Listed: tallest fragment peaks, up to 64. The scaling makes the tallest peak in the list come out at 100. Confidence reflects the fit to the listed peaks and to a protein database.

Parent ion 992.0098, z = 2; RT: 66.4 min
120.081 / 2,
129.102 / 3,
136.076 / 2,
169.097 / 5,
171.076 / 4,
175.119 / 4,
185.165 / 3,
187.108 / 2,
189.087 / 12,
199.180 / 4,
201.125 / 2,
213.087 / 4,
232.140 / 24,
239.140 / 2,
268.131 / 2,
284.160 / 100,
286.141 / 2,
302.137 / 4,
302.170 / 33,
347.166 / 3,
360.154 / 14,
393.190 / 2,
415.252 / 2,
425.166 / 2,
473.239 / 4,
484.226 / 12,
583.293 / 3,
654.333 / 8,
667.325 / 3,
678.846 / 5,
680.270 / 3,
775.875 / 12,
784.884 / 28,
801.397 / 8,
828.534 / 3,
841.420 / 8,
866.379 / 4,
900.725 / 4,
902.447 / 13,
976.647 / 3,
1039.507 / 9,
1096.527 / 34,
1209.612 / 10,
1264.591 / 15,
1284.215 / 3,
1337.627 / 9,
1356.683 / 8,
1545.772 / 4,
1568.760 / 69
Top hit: STIIPDFIGHTFAVHDGR
Estimated probability: 0.99
Other candidates: n/a
PTMs: none | Intensity explained: 84% | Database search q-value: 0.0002 | Neutral mass: 1982.005 Da | Order taken from the database: S1-T2, P5-D6
Annotated peaks: 175.119 y1+, 232.140 y2+, 347.166 y3+, 484.226 y4+, 583.293 y5+, 654.333 y6+, 801.397 y7+, 902.447 y8+, 1039.507 y9+, 1096.527 y10+, 1209.612 y11+, 1356.683 y12+, 678.846 y12++, 1568.760 y14+, 784.884 y14++, 841.420 y15++, 189.087 b2+, 302.170 b3+, 415.252 b4+, 775.875 y14-H2O++, 171.076 b2-H2O+, 284.160 b3-H2O+, 213.087 int PD, 360.154 int PDF, 473.239 int IPDF, 667.325 int PDFIGH, 120.081 imm. F

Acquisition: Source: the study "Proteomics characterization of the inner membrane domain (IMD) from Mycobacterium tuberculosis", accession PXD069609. The sample was prepared from Mycobacterium tuberculosis TBR27. Conditions of this sample: material: inner membrane domain fraction; medium: Middlebrook 7H9 with OADC. The digestion used trypsin. Acquisition instrument: Q Exactive.